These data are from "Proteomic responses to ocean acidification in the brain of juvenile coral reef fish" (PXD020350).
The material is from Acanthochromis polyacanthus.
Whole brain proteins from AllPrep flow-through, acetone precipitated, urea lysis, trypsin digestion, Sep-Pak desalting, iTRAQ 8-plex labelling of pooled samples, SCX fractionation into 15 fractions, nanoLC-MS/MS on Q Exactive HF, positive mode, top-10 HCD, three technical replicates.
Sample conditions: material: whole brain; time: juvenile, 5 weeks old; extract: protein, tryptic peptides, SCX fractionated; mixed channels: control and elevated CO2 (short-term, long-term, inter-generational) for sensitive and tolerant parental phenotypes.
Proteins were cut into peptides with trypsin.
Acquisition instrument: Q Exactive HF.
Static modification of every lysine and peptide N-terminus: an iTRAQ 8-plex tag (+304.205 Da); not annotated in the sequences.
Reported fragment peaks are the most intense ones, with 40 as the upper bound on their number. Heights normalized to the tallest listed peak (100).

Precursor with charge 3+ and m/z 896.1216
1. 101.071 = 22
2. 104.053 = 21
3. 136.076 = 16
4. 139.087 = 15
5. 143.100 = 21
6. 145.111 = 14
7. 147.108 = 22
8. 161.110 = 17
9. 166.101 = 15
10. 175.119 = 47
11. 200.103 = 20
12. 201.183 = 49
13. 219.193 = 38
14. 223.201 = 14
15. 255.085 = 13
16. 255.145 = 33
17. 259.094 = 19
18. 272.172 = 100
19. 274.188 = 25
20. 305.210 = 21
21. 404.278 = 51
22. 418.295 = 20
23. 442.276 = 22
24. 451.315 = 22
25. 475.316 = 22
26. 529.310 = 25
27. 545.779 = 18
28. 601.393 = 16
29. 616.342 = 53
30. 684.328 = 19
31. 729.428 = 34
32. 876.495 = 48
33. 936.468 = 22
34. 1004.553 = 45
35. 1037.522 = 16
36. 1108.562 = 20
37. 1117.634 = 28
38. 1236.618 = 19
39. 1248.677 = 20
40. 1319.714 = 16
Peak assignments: 175.12 y1 +R, 272.17 y2 +P, 442.28 y4 +GL, 529.31 y5 +S, 616.34 y6 +S, 729.43 y7 +I, 876.50 y8 +F, 1004.55 y9 +Q, 1117.63 y10 +L, 1248.68 y11 +M, 1319.71 y12 +A, 404.28 b1 +V, 475.32 b2 +A, 936.47 b6, 1037.52 b7 +T, 1108.56 b8 +A, 1236.62 b9 +Q, 255.15 y2-NH3, 200.10 internal AQ, 101.07 imm(Q), 104.05 imm(M), 305.21 whole tag
Proposed peptide: VAM[+15.9949]QDATAQMAMLQFISSGLPR
Chance of being right: 0.99
Mods: oxidation on M3
Chemical formula: C108[13C]7H192N31[15N]O35S3
Theoretical neutral mass: 2685.3595 Da
Precursor mass error: -6.2 ppm
Intensity explained: 65%
Backbone bonds with an ion: 17 of 21
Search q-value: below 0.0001
Neutral mass: 2685.343 Da
Order taken from the database: M3-A6, G19-L20